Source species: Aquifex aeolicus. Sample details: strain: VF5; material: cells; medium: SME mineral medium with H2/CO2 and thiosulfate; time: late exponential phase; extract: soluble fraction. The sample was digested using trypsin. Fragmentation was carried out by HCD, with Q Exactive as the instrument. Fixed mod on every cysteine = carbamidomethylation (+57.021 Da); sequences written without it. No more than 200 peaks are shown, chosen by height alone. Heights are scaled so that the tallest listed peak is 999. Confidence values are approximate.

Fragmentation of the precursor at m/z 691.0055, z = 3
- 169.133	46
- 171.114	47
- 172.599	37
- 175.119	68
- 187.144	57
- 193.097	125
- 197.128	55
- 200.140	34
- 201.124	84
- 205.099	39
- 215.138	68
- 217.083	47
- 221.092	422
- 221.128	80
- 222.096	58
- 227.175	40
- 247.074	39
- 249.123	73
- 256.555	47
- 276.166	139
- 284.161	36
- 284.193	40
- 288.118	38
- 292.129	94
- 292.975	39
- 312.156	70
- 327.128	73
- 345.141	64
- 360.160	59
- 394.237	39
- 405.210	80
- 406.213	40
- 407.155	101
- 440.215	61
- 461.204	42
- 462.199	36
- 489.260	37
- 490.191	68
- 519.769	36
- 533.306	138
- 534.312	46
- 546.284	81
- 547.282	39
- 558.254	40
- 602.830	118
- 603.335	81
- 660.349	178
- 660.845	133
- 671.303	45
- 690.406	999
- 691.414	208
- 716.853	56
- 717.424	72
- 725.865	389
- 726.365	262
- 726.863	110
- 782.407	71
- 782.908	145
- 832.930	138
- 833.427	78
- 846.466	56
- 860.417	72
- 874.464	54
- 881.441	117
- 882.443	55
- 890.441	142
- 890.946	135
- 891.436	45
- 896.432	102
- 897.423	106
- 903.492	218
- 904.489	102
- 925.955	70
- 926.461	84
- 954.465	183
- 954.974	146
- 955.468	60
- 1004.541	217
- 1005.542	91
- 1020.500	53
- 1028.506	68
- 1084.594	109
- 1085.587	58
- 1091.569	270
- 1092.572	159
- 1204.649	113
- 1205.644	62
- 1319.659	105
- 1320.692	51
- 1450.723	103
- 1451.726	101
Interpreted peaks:
y1 +R	175.119
y2 +T	276.166
y3 +E	405.210
y4 +K	533.306
y6 +AI	717.424
y7 +E	846.466
y8 +G	903.492
y9 +T	1004.541
y10 +S	1091.569
y10^2	546.284
y11 +L	1204.649
y11^2	602.830
y12^2 +D	660.349
y13 +M	1450.723
y13^2	725.865
y14^2 +I	782.407
y15^2 +T	832.930
y16^2 +D	890.441
y17^2 +A	925.955
y18^2 +G	954.465
b2 +YG	221.092
b3 +A	292.129
b4 +D	407.155
y13-H2O^2	716.853
y16-H2O^2	881.441
b5-H2O	490.191
a2	193.097
internal-TI-CO	187.144
internal-TI-H2O	197.128
internal-LS	201.124
internal-TI	215.138
internal-DT	217.083
internal-MD	247.074
internal-ADT	288.118
internal-GADT	345.141
internal-IMD	360.160
internal-DTIM	461.204
b2 13C	222.096
y3 13C	406.213
y4 13C	534.312
y11^2 13C	603.335
y12^2 13C	660.845
y13^2 13C	726.365
y13^2 13C2	726.863
y15^2 13C	833.427
y16^2 13C	890.946
y8 13C	904.489
y17^2 13C	926.461
y18^2 13C	954.974
y18^2 13C2	955.468
y9 13C	1005.542
y10 13C	1092.572
y11 13C	1205.644
y13 13C	1451.726
Proposed sequence: YGADTIMDLSTGEAIKETR, 99%
Molecular formula: C87H143N23O33S
Theoretical neutral mass: 2069.9939 Da
Error: +0.4 ppm
Matched intensity: 65%
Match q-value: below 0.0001
Source protein: Phosphomethylpyrimidine synthase (thiC, O67259)
Location: 104-122
Neutral mass: 2069.995 Da
Residues the ladder does not order: A14-I15